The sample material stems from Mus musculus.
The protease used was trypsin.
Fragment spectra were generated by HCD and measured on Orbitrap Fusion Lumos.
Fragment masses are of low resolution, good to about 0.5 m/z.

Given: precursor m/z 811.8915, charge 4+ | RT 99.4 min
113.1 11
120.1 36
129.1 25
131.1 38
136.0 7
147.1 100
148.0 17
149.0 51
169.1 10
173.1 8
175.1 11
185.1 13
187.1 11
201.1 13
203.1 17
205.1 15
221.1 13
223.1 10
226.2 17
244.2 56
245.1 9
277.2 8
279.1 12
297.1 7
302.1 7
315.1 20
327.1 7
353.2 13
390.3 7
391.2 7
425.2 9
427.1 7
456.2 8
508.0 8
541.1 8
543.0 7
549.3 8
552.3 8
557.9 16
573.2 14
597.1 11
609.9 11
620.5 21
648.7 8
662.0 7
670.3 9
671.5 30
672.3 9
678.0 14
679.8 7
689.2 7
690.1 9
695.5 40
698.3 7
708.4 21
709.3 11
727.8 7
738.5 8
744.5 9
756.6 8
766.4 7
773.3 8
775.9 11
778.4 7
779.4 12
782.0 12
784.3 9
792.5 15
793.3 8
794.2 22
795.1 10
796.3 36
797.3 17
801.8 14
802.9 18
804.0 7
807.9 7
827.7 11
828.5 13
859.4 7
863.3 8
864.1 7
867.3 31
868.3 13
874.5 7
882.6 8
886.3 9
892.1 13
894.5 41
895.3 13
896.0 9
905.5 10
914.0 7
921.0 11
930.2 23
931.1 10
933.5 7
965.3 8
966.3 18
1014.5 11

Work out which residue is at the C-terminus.
Lysine [K].

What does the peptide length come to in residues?
Residues: 34.

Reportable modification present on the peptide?
Yes. Modification entry: carbamidomethylation on C29.

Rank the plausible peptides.
* FGPPGPGTQGRPAGVADGPAAATAEFASC(cam)SFAPK, probability 0.99

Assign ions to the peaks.
- 120.1: imm(F)
- 147.1: y1
- 187.1: b2-H2O
- 205.1: b2
- 226.2: y2-H2O
- 244.2: y2
- 302.1: b3
- 315.1: y3
- 456.2: b5
- 549.3: y5
- 709.3: y6
- 778.4: y7-H2O
- 782.0: b17++
- 796.3: y7
- 797.3: y7 isotope
- 867.3: y8
- 868.3: y8 isotope
- 894.5: b20++
- 930.2: b21++
- 1014.5: y9

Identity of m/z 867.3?
The peak at m/z 867.3 is the ion y8, which here means the last 8 residues (ASCSFAPK), charge 1+.

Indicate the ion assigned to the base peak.
Ion: y1. m/z: 147.1. Corresponds to the last residue (K), charge 1+.

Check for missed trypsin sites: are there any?
Missed cleavages: none.

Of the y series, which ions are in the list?
y1, y2, y3, y5, y6, y7, y8 and y9.